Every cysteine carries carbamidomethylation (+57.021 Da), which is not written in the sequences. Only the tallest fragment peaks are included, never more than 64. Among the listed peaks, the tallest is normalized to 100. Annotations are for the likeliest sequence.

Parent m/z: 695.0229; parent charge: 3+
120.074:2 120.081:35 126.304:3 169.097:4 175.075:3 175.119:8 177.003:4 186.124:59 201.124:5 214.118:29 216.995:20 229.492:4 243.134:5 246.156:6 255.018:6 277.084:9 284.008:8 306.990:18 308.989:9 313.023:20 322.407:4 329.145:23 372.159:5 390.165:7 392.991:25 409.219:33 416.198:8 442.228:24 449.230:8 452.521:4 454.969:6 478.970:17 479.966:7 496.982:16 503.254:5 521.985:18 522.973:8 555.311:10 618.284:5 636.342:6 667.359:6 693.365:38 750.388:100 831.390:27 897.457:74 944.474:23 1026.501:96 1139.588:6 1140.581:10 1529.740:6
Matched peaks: 120.081 F immonium, 175.119 y1, 186.124 a2, 214.118 b2, 243.134 internal-IE, 246.156 y2, 277.084 internal-EM(ox), 329.145 b3, 372.159 internal-IEM(ox)-H2O, 390.165 internal-IEM(ox), 409.219 y3, 442.228 b4, 449.230 y8++, 503.254 internal-LIEM(ox), 555.311 b5, 636.342 y5, 693.365 y6, 750.388 y7, 831.390 b7, 897.457 y8, 944.474 b8, 1026.501 y9, 1139.588 y10
Plausible peptides:
1. NVDLIEM(ox)LIEFGGNIYAR | confident, 99%
Chemical formula: C93H147N23O29S
Monoisotopic mass: 2082.0456 Da
Precursor mass error: +0.6 ppm
Backbone bonds with an ion: 14 of 17
Source protein: Ankyrin repeat and SOCS box protein 13 (ASB13, Q8WXK3)
Residues the ladder does not order: N1-V2, E6-M7, N14-I15

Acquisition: The biological source of the sample is Homo sapiens. Proteins were cut into peptides with trypsin. The fragments were produced by HCD.